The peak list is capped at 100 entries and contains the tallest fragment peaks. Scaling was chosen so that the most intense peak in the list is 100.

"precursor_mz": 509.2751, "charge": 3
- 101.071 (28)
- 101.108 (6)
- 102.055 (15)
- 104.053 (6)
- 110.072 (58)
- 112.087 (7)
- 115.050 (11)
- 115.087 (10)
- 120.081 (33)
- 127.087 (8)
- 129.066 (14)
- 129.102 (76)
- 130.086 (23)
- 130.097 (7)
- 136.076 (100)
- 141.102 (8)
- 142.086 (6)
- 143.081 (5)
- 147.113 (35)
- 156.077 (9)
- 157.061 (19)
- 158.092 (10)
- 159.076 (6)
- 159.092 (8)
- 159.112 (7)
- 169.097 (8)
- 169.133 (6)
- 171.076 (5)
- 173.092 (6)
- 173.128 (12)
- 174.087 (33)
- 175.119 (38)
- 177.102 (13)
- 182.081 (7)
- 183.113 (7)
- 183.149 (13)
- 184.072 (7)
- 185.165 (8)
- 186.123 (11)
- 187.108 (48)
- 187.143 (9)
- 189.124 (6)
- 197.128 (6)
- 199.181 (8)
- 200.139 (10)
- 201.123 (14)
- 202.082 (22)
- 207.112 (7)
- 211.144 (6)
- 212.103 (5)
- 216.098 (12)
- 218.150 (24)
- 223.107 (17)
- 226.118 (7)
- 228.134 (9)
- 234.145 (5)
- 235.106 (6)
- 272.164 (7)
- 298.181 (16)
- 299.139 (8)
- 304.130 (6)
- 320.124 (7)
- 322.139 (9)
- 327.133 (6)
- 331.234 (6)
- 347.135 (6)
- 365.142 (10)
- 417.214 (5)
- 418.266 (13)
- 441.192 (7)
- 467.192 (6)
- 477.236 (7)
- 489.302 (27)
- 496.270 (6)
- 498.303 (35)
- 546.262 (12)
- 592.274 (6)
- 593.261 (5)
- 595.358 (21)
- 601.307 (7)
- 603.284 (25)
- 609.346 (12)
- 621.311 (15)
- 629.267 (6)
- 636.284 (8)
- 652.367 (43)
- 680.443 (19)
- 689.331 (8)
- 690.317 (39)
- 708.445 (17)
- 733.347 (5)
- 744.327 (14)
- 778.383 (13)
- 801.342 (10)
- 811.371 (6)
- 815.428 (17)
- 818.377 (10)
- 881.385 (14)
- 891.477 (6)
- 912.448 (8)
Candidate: VRLEPIQSGGGQER (0.99)
Chemical formula: C63H108N22O22 | Monoisotopic mass: 1524.8009 Da | Bonds covered: 7 of 13 | Protein match: Cysteine desulfurase, mitochondrial (Nfs1, Q9VKD3) | Taxon: Drosophila melanogaster | Neutral mass: 1524.803 Da | Order not shown by the fragments: V1-E4, G10-E13
Assignments: 175.119 (y1) | 546.262 (y5) | 603.284 (y6) | 690.317 (y7) | 818.377 (y8) | 498.303 (b4) | 595.358 (b5) | 298.181 (b5^2) | 708.445 (b6) | 158.092 (y1-17) | 801.342 (y8-17) | 120.081 (b2-17^2) | 680.443 (a6) | 101.071 (immonium Q) | 102.055 (immonium E) | 112.087 (immonium R-17)

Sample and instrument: Sample source (organism): Drosophila melanogaster. Protein cleavage by trypsin. Fragmentation by HCD; spectra measured on Q Exactive.